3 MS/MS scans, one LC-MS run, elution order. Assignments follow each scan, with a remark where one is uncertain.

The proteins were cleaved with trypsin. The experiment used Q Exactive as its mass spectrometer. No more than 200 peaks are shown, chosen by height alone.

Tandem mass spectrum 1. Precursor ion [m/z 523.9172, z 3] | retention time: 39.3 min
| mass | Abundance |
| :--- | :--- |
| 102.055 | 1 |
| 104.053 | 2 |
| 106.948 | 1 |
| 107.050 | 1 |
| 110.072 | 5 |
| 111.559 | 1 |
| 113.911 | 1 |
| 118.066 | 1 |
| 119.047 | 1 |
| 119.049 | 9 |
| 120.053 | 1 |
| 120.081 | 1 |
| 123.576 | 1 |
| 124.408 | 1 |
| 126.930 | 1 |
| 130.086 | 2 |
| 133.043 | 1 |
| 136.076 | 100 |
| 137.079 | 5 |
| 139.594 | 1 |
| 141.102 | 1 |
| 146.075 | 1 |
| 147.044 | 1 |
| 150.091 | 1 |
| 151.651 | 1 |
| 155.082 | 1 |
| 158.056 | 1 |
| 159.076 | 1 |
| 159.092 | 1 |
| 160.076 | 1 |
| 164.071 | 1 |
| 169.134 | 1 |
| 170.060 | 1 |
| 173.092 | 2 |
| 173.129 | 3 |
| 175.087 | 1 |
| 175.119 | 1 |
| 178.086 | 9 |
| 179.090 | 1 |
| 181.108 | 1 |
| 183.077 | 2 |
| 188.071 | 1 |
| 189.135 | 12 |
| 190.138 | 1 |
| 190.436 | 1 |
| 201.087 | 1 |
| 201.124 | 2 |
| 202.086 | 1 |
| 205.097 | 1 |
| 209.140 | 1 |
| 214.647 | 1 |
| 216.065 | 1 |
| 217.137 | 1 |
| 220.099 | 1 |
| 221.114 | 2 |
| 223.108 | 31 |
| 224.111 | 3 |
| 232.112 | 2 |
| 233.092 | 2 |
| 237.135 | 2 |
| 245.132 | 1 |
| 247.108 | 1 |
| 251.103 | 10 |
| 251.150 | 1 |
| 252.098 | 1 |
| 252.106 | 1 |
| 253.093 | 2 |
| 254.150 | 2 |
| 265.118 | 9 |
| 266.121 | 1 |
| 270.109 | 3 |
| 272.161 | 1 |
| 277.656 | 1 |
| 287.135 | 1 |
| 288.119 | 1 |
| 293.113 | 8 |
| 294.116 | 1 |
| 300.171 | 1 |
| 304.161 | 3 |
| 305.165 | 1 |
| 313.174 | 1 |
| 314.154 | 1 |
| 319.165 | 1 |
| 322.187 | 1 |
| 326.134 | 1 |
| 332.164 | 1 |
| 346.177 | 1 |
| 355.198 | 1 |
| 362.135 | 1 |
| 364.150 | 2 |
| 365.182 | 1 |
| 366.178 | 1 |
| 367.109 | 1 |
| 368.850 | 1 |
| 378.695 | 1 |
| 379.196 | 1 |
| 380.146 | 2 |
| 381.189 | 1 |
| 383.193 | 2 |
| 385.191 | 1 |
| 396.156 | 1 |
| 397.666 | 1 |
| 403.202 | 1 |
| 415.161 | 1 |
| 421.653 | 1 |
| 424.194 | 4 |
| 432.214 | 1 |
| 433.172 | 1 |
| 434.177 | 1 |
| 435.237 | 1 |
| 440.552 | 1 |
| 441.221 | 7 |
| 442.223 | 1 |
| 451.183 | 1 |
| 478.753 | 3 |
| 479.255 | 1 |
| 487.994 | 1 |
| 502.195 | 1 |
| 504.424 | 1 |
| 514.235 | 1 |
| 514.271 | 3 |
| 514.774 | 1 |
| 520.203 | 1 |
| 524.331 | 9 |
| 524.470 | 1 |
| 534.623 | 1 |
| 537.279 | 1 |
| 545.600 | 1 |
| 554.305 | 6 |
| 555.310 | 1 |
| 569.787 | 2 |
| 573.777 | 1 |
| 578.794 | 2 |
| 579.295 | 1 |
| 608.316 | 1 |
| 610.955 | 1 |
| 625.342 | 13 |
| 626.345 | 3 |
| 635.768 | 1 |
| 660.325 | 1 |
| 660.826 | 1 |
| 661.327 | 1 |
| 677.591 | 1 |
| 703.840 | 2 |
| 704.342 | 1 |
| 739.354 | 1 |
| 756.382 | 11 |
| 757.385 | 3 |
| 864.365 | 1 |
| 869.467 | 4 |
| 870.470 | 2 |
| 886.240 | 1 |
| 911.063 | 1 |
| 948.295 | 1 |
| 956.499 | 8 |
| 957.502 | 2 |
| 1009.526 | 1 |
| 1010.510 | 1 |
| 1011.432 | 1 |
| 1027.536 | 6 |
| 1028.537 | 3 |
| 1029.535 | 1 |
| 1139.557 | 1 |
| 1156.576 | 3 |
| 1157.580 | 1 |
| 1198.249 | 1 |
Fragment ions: y(1) +R at 175.119, y(2) +E at 304.161, y(3) +H at 441.221, y(3)++ at 221.114, y(4) +L at 554.305, y(4)++ at 277.656, y(5) +A at 625.342, y(5)++ at 313.174, b(2) +SA at 159.076, y(2)-NH3 at 287.135, y(3)-NH3 at 424.194, y(4)-NH3 at 537.279, y(5)-NH3 at 608.316, immonium E at 102.055, immonium M at 104.053, immonium H at 110.072, y(2) 13C at 305.165, y(3) 13C at 442.223, y(4) 13C at 555.310, y(5) 13C at 626.345
Ranking:
1. SANNQVAMEALHER (confidence 60%)
2. SANNQVAEMALHER (confidence 10%)
3. none of these (confidence 30%)
Observed mass: 1568.730 Da

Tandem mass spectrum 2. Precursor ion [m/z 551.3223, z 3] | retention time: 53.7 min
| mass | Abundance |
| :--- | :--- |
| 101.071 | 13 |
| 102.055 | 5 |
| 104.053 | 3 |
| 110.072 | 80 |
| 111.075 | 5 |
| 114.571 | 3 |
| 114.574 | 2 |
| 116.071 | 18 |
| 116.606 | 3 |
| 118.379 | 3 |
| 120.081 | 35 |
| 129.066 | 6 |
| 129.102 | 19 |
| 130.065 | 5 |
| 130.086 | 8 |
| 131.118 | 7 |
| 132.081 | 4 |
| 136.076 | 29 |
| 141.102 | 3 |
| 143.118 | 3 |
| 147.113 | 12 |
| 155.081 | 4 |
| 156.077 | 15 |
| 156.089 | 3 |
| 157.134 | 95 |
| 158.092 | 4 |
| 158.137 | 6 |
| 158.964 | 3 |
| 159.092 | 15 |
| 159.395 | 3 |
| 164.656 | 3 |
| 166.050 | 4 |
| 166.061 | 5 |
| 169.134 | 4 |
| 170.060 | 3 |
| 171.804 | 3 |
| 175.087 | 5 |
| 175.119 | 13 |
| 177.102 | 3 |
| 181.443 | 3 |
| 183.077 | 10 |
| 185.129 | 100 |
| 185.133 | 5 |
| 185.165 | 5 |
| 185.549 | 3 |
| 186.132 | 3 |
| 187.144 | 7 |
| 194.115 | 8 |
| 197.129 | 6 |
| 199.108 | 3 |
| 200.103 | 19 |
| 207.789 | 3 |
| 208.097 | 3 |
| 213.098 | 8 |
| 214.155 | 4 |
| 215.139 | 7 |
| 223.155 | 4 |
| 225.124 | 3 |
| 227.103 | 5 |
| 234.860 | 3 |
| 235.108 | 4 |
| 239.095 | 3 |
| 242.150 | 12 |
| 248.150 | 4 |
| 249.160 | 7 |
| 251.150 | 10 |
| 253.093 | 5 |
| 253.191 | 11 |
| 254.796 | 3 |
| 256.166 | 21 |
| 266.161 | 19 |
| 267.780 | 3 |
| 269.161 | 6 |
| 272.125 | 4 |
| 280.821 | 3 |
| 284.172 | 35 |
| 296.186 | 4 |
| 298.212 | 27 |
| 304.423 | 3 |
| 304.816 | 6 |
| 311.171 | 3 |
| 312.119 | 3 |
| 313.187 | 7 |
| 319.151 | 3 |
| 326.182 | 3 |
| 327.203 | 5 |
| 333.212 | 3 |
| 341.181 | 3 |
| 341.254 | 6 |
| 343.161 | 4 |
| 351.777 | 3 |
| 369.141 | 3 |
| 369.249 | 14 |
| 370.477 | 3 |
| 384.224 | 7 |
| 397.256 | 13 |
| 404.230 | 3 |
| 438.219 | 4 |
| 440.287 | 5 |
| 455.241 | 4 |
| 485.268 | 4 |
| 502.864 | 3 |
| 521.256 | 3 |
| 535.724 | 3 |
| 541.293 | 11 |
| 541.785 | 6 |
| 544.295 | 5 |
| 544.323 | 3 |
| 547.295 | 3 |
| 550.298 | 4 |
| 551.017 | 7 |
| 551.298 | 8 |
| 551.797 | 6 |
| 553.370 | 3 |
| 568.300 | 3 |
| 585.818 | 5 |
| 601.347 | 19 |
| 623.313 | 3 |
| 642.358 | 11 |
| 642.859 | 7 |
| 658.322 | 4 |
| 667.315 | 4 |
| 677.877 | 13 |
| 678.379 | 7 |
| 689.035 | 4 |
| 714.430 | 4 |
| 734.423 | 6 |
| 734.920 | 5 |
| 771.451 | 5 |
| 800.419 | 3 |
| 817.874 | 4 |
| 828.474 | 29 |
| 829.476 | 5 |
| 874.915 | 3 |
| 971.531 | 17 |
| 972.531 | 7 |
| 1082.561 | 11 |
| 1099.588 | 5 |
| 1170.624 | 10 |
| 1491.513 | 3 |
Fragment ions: none made
Ranking: no peptide assigned
Observed mass: 1650.945 Da

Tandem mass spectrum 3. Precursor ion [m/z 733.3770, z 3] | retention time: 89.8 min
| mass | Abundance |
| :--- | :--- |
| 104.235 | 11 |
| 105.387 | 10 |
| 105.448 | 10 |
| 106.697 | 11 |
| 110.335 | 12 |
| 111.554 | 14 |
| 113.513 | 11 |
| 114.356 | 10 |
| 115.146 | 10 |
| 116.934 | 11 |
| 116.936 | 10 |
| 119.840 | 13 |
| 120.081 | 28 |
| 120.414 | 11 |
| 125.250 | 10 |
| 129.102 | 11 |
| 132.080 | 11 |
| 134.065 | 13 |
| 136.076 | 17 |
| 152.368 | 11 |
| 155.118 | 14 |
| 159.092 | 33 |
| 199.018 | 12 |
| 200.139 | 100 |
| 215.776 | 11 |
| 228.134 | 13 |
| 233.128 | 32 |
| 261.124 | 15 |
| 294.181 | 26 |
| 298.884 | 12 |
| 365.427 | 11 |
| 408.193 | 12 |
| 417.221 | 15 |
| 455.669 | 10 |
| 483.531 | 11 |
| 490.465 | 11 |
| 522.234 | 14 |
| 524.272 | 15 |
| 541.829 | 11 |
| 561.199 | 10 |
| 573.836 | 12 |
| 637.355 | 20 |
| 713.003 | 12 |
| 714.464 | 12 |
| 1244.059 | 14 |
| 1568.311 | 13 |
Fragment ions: y(2) +FK at 294.181, y(4) +TE at 524.272, y(5) +L at 637.355, b(2) +NI at 228.134, y(1)-H2O at 129.102, a(2) at 200.139, int PYF at 408.193, int PYFN at 522.234, immonium F at 120.081, immonium Y at 136.076, immonium W at 159.092
Ranking:
1. NIPYFNAALEEWLLTEFK (confidence 60%)
2. none of these (confidence 40%)
Observed mass: 2197.109 Da